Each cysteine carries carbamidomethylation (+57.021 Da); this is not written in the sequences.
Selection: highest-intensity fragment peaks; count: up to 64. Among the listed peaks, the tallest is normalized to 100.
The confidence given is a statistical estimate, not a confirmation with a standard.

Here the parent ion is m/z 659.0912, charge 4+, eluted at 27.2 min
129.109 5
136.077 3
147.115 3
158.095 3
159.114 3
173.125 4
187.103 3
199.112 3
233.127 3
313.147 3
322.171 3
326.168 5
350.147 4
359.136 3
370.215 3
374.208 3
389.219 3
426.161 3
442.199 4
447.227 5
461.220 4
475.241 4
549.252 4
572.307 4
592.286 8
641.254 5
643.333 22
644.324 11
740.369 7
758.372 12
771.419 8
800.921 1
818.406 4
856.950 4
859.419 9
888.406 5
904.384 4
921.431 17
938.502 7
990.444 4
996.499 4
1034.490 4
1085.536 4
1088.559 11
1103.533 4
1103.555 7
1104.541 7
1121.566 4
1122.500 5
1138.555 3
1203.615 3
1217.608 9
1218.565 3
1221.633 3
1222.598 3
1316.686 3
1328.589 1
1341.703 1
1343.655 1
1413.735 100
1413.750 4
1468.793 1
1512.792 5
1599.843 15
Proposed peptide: LSKDQADYISVPVEGPYKPAHYR (99%)
Modifications: none; Explained intensity: 63%; Protein match: Adenosylhomocysteinase (CEY00_Acc08798, A0A2R6R8R2); Residues: 462-484; Protein's organism: Actinidia chinensis; Measured neutral mass: 2632.336 Da
Fragment matches: y3 475.241 | y6 771.419 | y9 1088.559 | y10 1217.608 | y11 1316.686 | y12 1413.735 | y13 1512.792 | y14 1599.843 | y15(2+) 856.950 | y16(2+) 938.502 | b5 572.307 | b6 643.333 | b6(2+) 322.171 | b7 758.372 | b8 921.431 | b8(2+) 461.220 | b10 1121.566 | y1-17 158.095 | b7-18 740.369 | b10-18 1103.533 | b10-17 1104.541 | a2 173.125 | int PYK 389.219 | imm. Y 136.077

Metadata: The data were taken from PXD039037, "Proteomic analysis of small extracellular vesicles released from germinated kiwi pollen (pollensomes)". The origin of the sample is Actinidia chinensis. Recorded for this sample: material: extracellular vesicles from pollen; treatment: germinated pollen; medium: germination medium (10% sucrose, boric acid, calcium nitrate). For digestion, trypsin was used. Measurements were performed with TripleTOF 6600 as the instrument.